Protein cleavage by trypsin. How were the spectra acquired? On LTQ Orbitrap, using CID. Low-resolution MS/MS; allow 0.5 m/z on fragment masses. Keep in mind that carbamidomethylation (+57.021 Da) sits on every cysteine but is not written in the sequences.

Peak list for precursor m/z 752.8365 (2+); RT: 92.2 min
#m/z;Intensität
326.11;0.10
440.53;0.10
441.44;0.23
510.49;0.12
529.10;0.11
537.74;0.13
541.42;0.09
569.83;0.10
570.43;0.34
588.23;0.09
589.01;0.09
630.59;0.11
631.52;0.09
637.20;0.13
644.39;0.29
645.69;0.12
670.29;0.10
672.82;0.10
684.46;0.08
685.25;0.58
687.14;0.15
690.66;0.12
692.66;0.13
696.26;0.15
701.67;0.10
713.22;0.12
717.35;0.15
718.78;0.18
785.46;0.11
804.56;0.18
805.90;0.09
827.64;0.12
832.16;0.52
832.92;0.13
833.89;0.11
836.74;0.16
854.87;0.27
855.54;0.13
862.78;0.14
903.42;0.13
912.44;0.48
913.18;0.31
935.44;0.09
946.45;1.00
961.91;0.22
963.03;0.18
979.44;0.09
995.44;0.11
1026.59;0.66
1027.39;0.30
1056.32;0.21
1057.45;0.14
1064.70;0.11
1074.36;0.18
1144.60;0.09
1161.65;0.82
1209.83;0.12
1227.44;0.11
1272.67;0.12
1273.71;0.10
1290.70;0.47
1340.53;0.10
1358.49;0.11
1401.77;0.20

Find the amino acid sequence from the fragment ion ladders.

For the precursor at m/z 752.8365 in charge state 2+, the neutral mass is 1503.658 Da.

y series | from C-terminus | start H2O + H+ (19.018):
y? 441.44: +422.42 = an unassigned stretch
y? 570.43: +128.99 = E
y? 685.25: +114.82 = D
y? 832.16: +146.91 = F
y? 946.45: +114.29 = N
y? 1074.36: +127.91 = K/Q
y? 1161.65: +87.29 = S
y? 1290.70: +129.05 = E
From the final y ion to the full peptide (MH+): 213.97 = a gap that may be D + V, or L/I + T (this step gives no order)

The b ladder begins at 1.007 (a proton) and is read from the N-terminus:
b? 935.44: +934.43 = an unassigned stretch
b? 1064.70: +129.26 = E
b? 1227.44: +162.74 = Y
b? 1358.49: +131.05 = M
What remains between the final b ion and the whole peptide (MH+, less water)? 128.17 = K/Q

Combined: [213.97]ES(K/Q)NFDEYM(K/Q). These steps give only the mass of each gap.

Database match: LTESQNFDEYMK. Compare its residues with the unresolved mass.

LT accounts for the 213.97 gap (calc. 214.132).
Its calculated mass is 1503.655 Da, and the precursor gives 1503.658.

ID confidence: 99%
What each peak is: 441.44 is y3, 570.43 is y4, 685.25 is y5, 832.16 is y6, 946.45 is y7, 1074.36 is y8, 1161.65 is y9, 1290.70 is y10, 935.44 is b8, 1064.70 is b9, 1227.44 is b10, 1358.49 is b11, 1144.60 is y9-NH3, 541.42 is b5-H2O, 1340.53 is b11-H2O